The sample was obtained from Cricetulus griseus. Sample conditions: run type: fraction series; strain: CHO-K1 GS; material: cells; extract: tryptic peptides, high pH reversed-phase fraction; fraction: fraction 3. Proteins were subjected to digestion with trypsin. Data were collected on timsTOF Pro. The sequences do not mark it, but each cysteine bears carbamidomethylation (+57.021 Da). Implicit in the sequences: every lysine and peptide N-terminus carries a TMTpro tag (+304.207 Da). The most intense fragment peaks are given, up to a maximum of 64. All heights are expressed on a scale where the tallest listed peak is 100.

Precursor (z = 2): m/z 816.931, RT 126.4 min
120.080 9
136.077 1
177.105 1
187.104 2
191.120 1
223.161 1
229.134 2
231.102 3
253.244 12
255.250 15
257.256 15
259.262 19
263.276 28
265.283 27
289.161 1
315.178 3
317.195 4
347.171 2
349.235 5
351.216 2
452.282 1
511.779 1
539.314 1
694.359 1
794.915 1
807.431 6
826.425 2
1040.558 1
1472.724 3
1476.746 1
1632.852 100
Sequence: FSATDLTEFAAR, probability 0.90
Intensity explained: 46% | Cleavages seen: 5 of 11 | Termini: one end was not made by the enzyme
Peak annotations:
120.080 9 immonium F
136.077 1 unknown
177.105 1 unknown
187.104 2 unknown
191.120 1 unknown
223.161 1 unknown
229.134 2 unknown
231.102 3 unknown
253.244 12 unknown
255.250 15 unknown
257.256 15 unknown
259.262 19 unknown
263.276 28 unknown
265.283 27 unknown
289.161 1 unknown
315.178 3 unknown
317.195 4 y3
347.171 2 unknown
349.235 5 unknown
351.216 2 unknown
452.282 1 b1
511.779 1 unknown
539.314 1 b2
694.359 1 unknown
794.915 1 unknown
807.431 6 y7
826.425 2 b5
1040.558 1 b7
1472.724 3 unknown
1476.746 1 unknown
1632.852 100 precursor